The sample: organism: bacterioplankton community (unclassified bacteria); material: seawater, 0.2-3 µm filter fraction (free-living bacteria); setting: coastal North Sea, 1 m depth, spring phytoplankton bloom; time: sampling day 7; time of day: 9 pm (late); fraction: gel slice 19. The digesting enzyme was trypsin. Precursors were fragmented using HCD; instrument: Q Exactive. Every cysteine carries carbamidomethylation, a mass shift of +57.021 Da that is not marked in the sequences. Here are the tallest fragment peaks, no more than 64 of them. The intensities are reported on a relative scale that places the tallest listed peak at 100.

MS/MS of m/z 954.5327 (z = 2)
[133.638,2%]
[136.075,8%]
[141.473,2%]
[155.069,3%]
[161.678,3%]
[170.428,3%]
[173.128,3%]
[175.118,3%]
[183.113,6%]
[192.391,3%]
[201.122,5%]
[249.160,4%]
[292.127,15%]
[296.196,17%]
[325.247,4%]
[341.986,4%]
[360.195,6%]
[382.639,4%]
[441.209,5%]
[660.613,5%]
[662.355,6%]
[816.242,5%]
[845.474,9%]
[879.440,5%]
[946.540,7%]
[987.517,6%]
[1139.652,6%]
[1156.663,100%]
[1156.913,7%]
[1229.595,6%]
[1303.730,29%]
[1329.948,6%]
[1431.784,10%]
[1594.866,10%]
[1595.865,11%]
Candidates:
- VTIYQFPITALTSIANR - confident, 99%
Modified residues: none
Monoisotopic mass: 1907.0516 Da
Intensity explained: 74%
Precursor neutral mass: 1907.051 Da
Peptide ends: one end was not made by the enzyme
Order taken from the database: V1-T2, P7-I8, A10-I14, A15-N16
Fragment ions:
[133.638,2%] [?]
[136.075,8%] [immonium Y]
[141.473,2%] [?]
[155.069,3%] [?]
[161.678,3%] [?]
[170.428,3%] [?]
[173.128,3%] [a2]
[175.118,3%] [y1]
[183.113,6%] [b2-H2O]
[192.391,3%] [?]
[201.122,5%] [b2]
[249.160,4%] [?]
[292.127,15%] [int(YQ)]
[296.196,17%] [b3-H2O]
[325.247,4%] [?]
[341.986,4%] [?]
[360.195,6%] [y3]
[382.639,4%] [?]
[441.209,5%] [?]
[660.613,5%] [?]
[662.355,6%] [?]
[816.242,5%] [?]
[845.474,9%] [y8]
[879.440,5%] [?]
[946.540,7%] [y9]
[987.517,6%] [?]
[1139.652,6%] [y11-NH3]
[1156.663,100%] [y11]
[1156.913,7%] [?]
[1229.595,6%] [?]
[1303.730,29%] [y12]
[1329.948,6%] [?]
[1431.784,10%] [y13]
[1594.866,10%] [y14]
[1595.865,11%] [y14 isotope]